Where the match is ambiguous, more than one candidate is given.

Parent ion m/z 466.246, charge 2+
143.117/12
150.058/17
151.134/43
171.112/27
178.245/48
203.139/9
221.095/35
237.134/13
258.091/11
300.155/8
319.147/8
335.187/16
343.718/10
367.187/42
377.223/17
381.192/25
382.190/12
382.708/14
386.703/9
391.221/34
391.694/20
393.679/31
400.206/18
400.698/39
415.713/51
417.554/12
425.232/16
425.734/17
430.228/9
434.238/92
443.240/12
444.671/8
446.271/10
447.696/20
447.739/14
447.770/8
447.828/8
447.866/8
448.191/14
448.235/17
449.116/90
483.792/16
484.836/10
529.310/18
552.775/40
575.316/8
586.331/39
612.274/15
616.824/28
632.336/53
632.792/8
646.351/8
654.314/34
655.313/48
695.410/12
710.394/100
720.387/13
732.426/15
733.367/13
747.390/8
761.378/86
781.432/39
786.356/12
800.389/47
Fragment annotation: 203.139 -> y2; 446.271 -> y4; 575.316 -> y5; 632.336 -> y6; 761.378 -> y7; 381.192 -> y7(2+); 171.112 -> b2; 300.155 -> b3; 800.389 -> b8; 400.698 -> b8(2+); 391.694 -> b8-18(2+); 143.117 -> a2
Ranking:
* AVEGERSAL [99%]
Chemical formula: C38H66N12O15
Cleavages seen: 6 of 8
Source protein: Kinesin-like protein KIF7 (KIF7, Q2M1P5)
Residues: 446-454
Species: Homo sapiens
Neutral mass: 930.477 Da
Order not fixed by the main ion series: A1-V2, R6-S7

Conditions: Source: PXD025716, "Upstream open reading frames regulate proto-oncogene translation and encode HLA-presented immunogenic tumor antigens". organism=Homo sapiens. Recorded for this sample: material: CD34-enriched hematopoietic progenitor cells from mobilized blood; clinical group: benign (no hematological malignancy); extract: HLA class I peptides (W6/32 immunoaffinity); method: nano-LC-MS/MS, Orbitrap Fusion Lumos, CID, positive. Protease digestion: not performed. Fragmentation | CID.